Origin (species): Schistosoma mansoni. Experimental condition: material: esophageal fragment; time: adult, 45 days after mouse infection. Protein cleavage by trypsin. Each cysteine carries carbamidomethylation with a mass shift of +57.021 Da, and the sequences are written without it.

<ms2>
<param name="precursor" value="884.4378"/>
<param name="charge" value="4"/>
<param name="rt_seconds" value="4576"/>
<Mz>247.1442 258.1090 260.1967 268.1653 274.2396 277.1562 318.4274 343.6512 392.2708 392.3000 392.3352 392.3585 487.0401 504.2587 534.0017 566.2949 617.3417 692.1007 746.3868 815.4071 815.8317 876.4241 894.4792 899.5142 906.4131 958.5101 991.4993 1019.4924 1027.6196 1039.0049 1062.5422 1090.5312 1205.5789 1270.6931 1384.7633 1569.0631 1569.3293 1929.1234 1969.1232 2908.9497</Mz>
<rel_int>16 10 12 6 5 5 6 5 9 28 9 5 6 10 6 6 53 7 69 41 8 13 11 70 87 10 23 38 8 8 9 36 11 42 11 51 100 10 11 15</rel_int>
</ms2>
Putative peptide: RAEFIECLANADDEIGEAFLNEKPLTQAELK, probable
Chemical formula: C154H244N40O53S
Monoisotopic mass: 3533.7348 Da
Mass error: -3.6 ppm
Share of listed intensity explained: 54%
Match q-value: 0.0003
Taxon: Schistosoma mansoni
Order not fixed by the main ion series: R1-F4, N10-I15, G16-L20, N21-E22, P24-E29, L30-K31
Fragment annotation: 260.1967 [y2], 899.5142 [y8], 1027.6196 [y9], 1270.6931 [y11], 894.4792 [y16^2], 504.2587 [b4], 617.3417 [b5], 746.3868 [b6], 906.4131 [b7], 1019.4924 [b8], 1090.5312 [b9], 991.4993 [a8], 1062.5422 [a9], 258.1090 [int(GEA)]